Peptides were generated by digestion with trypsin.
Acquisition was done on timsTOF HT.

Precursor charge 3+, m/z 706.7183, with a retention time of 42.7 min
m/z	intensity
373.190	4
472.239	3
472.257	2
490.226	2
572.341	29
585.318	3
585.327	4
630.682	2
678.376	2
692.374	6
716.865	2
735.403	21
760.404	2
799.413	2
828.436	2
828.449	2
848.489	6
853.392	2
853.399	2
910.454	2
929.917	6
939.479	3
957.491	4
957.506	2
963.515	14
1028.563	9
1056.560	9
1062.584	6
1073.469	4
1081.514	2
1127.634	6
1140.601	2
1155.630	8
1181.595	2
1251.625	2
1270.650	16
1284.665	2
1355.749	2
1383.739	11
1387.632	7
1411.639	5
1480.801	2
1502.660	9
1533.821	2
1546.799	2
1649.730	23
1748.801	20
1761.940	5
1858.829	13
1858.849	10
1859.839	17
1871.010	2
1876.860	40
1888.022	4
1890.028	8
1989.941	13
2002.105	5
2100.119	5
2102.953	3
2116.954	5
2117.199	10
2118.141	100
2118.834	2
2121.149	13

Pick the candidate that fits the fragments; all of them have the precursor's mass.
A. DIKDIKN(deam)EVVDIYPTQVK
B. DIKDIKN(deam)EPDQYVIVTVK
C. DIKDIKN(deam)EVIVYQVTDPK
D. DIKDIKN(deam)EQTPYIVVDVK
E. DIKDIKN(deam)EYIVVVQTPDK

A, that is, DIKDIKN(deam)EVVDIYPTQVK. b and y ions with a match: 18 for A, 7 for B, 9 for C, 7 for D and 7 for E.

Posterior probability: 0.98
Annotated peaks: y(5) at 572.341; y(6) at 735.403; y(7) at 848.489; y(8) at 963.515; y(9) at 1062.584; y(13) at 1533.821; y(15) at 1761.940; y(16) at 1890.028; y(16)+++ at 630.682; b(4) at 472.239; b(5) at 585.327; b(7) at 828.449; b(8) at 957.491; b(9) at 1056.560; b(10) at 1155.630; b(11) at 1270.650; b(12) at 1383.739; b(12)++ at 692.374; b(13) at 1546.799; b(8)-H2O at 939.479; a(9) at 1028.563; a(10) at 1127.634; a(12) at 1355.749; p at 2118.141